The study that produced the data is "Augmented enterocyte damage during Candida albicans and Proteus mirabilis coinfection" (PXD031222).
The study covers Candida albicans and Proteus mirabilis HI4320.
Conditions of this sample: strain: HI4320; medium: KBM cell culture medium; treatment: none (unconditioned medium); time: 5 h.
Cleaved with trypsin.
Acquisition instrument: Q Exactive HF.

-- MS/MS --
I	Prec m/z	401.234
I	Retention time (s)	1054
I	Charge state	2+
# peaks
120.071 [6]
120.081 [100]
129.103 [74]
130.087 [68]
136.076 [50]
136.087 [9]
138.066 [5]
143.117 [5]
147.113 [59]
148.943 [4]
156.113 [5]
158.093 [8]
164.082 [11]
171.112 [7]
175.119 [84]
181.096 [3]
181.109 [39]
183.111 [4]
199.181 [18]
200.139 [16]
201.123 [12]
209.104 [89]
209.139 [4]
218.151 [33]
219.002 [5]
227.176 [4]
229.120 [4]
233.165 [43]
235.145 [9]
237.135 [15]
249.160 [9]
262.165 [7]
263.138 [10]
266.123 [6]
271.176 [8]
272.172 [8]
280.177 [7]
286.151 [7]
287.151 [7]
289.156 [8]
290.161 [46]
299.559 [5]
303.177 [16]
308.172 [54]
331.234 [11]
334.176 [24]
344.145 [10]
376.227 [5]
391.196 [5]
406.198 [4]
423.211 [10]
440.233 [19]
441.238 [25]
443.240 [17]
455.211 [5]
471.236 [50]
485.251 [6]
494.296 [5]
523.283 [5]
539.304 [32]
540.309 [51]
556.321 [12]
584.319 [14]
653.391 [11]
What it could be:
  HAVYLAK, tentative
  HAVYIAK, tentative
Leucine and isoleucine cannot be told apart here.
Assigned peaks for the leading candidate: 129.103 y1-H2O, 130.087 y1-NH3, 136.076 imm. Y, 143.117 int(AV-CO), 147.113 y1, 171.112 int(AV), 181.109 a2, 200.139 y2-H2O, 201.123 y2-NH3, 209.104 b2, 218.151 y2, 235.145 int(VY-CO), 263.138 int(VY), 280.177 a3, 290.161 b3-H2O, 308.172 b3, 331.234 y3, 334.176 int(AVY), 443.240 a4, 471.236 b4, 494.296 y4, 556.321 a5, 584.319 b5